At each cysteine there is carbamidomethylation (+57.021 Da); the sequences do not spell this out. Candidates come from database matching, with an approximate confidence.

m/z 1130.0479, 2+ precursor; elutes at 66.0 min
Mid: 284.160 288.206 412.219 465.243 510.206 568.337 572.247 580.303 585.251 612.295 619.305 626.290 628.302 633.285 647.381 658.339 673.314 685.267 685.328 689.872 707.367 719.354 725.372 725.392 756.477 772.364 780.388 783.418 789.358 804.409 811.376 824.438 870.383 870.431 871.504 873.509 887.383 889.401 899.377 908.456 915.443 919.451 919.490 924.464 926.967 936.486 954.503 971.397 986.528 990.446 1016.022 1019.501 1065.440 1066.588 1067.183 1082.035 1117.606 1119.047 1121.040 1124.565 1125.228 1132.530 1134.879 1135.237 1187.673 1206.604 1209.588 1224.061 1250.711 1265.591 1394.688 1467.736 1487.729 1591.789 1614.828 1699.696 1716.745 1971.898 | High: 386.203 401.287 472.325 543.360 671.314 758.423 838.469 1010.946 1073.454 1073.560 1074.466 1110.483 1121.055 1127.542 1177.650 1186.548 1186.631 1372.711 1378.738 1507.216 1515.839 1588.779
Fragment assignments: y(2) +LR = 288.21 | y(3) +L = 401.29 | y(4) +A = 472.33 | y(5) +A = 543.36 | y(7) +NV = 756.48 | y(8) +D = 871.50 | y(9) +D = 986.53 | y(10) +S = 1073.56 | y(11) +L = 1186.63 | y(12)²⁺ +E = 658.34 | y(13) +G = 1372.71 | y(14) +D = 1487.73 | y(15) +T = 1588.78 | b(2) +(ac)-LQ = 284.16 | b(3) +Q = 412.22 | b(4) +C = 572.25 | b(5) +V = 671.31 | b(6) +T = 772.36 | b(7) +D = 887.38 | b(9) +GE = 1073.45 | b(10) +L = 1186.55 | b(15) = 1716.75 | b(18) +AAL = 1971.90 | y(17)-H2O²⁺ = 915.44 | b(15)-NH3 = 1699.70 | precursor-H2O²⁺ = 1121.04
Possible identities:
- (ac)-LQQCVTDGELSDDNVAALLR 0.85
Modified residues: acetylation on the N-terminus
Elemental formula: C93H155N27O36S
Monoisotopic mass: 2258.0849 Da
Precursor mass error: -1.6 ppm
Bond coverage: 16 of 19
Order not fixed by the main ion series: L1-Q2, N14-V15, L19-R20

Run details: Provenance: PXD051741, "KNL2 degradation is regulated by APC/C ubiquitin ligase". The material is from Arabidopsis thaliana. Sample conditions: extract: IgG bead affinity purification, in-gel tryptic digest. For digestion, trypsin was used. Tandem mass spectra were obtained on maXis.